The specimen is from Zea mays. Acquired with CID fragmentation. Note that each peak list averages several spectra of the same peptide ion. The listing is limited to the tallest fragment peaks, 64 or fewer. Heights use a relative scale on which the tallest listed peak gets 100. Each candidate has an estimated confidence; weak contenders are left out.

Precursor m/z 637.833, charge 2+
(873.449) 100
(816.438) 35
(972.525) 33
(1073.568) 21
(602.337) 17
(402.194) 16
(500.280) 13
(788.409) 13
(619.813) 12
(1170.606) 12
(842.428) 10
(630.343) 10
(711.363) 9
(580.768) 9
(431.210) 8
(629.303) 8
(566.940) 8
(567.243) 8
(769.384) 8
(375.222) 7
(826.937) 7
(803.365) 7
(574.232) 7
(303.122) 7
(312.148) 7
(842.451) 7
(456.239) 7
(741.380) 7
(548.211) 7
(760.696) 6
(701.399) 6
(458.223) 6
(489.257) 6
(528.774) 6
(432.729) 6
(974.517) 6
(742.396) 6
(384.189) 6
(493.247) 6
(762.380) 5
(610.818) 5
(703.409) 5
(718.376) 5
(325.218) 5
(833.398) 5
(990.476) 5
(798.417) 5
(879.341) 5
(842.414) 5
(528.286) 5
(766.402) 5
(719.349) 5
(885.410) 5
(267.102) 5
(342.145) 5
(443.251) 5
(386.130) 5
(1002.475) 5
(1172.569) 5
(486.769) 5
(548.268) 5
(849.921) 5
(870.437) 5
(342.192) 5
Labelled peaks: y(3) +DIK 375.222; y(4) +N 489.257; y(5) +L 602.337; y(6) +V 701.399; y(7) +D 816.438; y(8) +G 873.449; y(9) +V 972.525; y(9)^2+ 486.769; y(10) +T 1073.568; b(3) +NST 303.122; b(4) +V 402.194; b(6) +GD 574.232; y(6)-H2O^2+ 342.192; y(7)-H2O 798.417; y(10)-H2O^2+ 528.286; y(10)-NH3^2+ 528.774; b(4)-H2O 384.189; b(8)-NH3 769.384; parent-NH3^2+ 629.303; LNDI internal 456.239
Likeliest peptide: NSTVGDVLNDIK (prob. 0.99)
Molecular formula: C53H91N15O21; Explained intensity: 51%; Cleavages seen: 8 of 11; Residues the ladder does not order: N1-S2, D10-K12